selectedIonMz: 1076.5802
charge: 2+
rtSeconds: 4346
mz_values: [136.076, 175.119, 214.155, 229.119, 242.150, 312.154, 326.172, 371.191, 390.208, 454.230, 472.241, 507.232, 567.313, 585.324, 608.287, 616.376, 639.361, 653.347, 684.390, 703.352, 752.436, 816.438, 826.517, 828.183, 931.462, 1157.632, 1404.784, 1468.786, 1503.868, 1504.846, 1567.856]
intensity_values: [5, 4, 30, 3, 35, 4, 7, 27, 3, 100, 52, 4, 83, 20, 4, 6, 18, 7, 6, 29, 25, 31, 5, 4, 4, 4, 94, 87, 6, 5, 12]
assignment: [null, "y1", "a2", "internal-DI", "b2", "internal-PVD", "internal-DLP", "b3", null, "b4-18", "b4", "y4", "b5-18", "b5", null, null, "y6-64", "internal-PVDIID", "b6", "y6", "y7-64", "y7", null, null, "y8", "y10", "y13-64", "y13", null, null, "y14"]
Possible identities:
1. (+57.02)-ALETLVPVDIIDLPVGM(+15.99)QR [fair]

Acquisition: Proteolysis was carried out with trypsin. Fragmentation by HCD; spectra measured on Q Exactive Plus.